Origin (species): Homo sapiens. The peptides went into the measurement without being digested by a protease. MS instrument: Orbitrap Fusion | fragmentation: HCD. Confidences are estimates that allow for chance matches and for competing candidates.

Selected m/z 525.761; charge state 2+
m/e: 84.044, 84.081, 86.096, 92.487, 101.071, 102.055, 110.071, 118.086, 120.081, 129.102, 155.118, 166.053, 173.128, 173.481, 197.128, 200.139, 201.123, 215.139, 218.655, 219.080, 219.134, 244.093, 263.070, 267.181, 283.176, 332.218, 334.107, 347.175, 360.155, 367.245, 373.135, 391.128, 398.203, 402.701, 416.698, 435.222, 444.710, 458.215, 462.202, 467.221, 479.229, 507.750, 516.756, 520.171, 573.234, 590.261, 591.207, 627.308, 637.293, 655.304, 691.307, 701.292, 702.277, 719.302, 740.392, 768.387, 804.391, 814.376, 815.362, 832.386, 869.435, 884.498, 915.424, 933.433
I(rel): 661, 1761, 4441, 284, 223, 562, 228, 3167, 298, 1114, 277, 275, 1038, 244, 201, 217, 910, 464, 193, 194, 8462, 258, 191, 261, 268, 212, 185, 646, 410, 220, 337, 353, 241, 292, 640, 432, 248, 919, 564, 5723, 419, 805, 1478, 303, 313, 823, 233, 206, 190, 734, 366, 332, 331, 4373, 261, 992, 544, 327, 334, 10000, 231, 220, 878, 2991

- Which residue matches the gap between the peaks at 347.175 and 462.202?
  gap=115.027; residue=aspartate (D); residue mass=115.027

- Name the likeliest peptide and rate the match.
  KAM[Oxidation]DQEITV (99%)

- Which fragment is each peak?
  118.086: y1
219.134: y2
332.218: y3
200.139: b2
347.175: b3
462.202: b4
590.261: b5
719.302: b6
360.155: b6++
832.386: b7
416.698: b7++
933.433: b8
467.221: b8++
201.123: y2-H2O
283.176: b3-CH4SO
398.203: b4-CH4SO
573.234: b5-NH3
655.304: b6-CH4SO
701.292: b6-H2O
702.277: b6-NH3
768.387: b7-CH4SO
814.376: b7-H2O
815.362: b7-NH3
869.435: b8-CH4SO
915.424: b8-H2O
458.215: b8-H2O++
691.307: a6
804.391: a7
516.756: parent-H2O++
197.128: int IT-H2O
215.139: int IT
219.080: int AM[Oxidation]
244.093: int DQ
263.070: int M[Oxidation]D
334.107: int AM[Oxidation]D
373.135: int DQE
391.128: int M[Oxidation]DQ
520.171: int M[Oxidation]DQE
84.044: Imm-E-H2O
84.081: Imm-K-NH3
86.096: Imm-L/I
101.071: Imm-Q
102.055: Imm-E

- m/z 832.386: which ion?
  At m/z 832.386 the ion is b7, which denotes the first 7 residues (KAMDQEI), charge 1+.

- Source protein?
  COP9 signalosome complex subunit 3 (COPS3, Q9UNS2), residues 391 to 399.

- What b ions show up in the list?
  b2, b3, b4, b5, b6, b7 and b8.